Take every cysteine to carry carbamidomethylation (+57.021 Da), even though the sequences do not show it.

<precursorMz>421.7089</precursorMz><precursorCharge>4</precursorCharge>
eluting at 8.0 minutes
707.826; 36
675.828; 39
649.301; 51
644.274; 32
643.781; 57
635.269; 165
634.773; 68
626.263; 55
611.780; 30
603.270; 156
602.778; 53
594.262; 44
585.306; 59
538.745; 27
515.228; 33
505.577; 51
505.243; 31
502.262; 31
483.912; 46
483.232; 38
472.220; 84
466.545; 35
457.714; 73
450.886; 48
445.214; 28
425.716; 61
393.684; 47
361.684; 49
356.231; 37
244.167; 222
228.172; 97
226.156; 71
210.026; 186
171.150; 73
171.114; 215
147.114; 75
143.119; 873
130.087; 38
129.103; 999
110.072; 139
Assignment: AVVKQEN[Deamidated]GAHM[Oxidation]NGSPK
Confidence: firm
Modifications: deamidation on N7 and oxidation on M11; Theoretical neutral mass: 1682.8046 Da; Precursor error: +1.1 ppm; Bonds covered: 10 of 15; Protein match: Anamorsin homolog (Mp_5g14280, A0AAF6BI97); Residues whose order the peaks leave open: A1-V2, Q5-E6, G8-A9, N12-S14
Peak assignments: 110.072 (Imm-H) | 129.103 (y1-H2O) | 130.087 (y1-NH3) | 143.119 (a2) | 147.114 (y1) | 171.114 (b2) | 226.156 (y2-H2O) | 228.172 (internal VK) | 244.167 (y2) | 356.231 (internal VKQ) | 361.684 (y7-CH4SO^2) | 393.684 (y7^2) | 425.716 (y9-CH4SO^2) | 457.714 (y9^2) | 472.220 (y13^3) | 502.262 (y5) | 505.243 (y14^3) | 505.577 (y14^3+i) | 515.228 (y10^2) | 585.306 (y6-CH4SO) | 611.780 (y12-CH4SO^2) | 634.773 (y12-H2O^2) | 635.269 (y12-NH3^2) | 643.781 (y12^2) | 649.301 (y6) | 675.828 (y13-CH4SO^2) | 707.826 (y13^2)

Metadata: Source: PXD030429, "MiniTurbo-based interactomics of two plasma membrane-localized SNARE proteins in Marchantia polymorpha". The sample analysed here came from Marchantia polymorpha. Enzyme used for proteolysis: trypsin. How were the spectra acquired? On Q Exactive, using HCD.